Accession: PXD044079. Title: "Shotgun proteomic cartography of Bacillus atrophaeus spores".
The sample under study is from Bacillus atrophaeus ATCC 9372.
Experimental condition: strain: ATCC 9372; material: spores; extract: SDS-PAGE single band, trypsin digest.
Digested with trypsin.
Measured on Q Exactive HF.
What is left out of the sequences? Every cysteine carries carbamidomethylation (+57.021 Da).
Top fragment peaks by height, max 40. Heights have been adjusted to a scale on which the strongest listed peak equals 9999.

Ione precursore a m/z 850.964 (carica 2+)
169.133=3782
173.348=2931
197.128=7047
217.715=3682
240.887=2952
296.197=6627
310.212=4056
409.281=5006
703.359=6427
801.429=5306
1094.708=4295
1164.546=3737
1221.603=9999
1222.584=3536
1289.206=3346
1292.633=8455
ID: VPVIAGTGSNNTKDSIK
P(correct): 90%
Mods: none | Elemental formula: C72H125N21O26 | Calculated monoisotopic mass: 1699.9105 Da | Bond coverage: 5 of 16 | Source protein: 4-hydroxy-tetrahydrodipicolinate synthase (dapA, A0ABN3ZCG7) | Neutral mass: 1699.913 Da
What each peak is:
169.133=3782 a2+
173.348=2931 ?
197.128=7047 b2+
217.715=3682 ?
240.887=2952 ?
296.197=6627 b3+
310.212=4056 int(PVI)
409.281=5006 b4+
703.359=6427 y14++
801.429=5306 y16++
1094.708=4295 ?
1164.546=3737 ?
1221.603=9999 y12+
1222.584=3536 ?
1289.206=3346 ?
1292.633=8455 y13+